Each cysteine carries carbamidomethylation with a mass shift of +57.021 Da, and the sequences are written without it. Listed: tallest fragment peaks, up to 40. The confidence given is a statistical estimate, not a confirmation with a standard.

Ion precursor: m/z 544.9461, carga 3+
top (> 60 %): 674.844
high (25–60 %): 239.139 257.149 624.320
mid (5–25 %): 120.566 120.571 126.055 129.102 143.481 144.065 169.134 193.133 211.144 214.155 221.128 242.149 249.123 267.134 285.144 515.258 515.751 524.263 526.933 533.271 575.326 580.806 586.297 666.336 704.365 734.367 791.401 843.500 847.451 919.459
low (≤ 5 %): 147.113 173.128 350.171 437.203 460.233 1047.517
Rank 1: (+42.01)-ELTSLQQSEASNRK [medium, 70%]; else something else [very low, 30%]
Ions assigned: 129.102 -> y1-H2O | 144.065 -> a1 | 147.113 -> y1 | 214.155 -> internal LQ-CO | 242.149 -> internal LQ | 257.149 -> a2 | 267.134 -> b2-H2O | 285.144 -> b2 | 460.233 -> y8^2 | 515.258 -> y9-H2O^2 | 515.751 -> y9-NH3^2 | 524.263 -> y9^2 | 575.326 -> y5 | 580.806 -> y10^2 | 624.320 -> y11^2 | 666.336 -> y12-NH3^2 | 674.844 -> y12^2 | 704.365 -> y6 | 791.401 -> y7 | 919.459 -> y8 | 1047.517 -> y9

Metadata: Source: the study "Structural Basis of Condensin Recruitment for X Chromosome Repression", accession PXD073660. The origin of the sample is Caenorhabditis elegans. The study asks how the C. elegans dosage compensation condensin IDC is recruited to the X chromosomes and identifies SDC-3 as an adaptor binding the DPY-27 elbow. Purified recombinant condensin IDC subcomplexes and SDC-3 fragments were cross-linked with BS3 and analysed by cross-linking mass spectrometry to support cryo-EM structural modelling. Digestion of the proteins employed trypsin. Instrument = Orbitrap Ascend.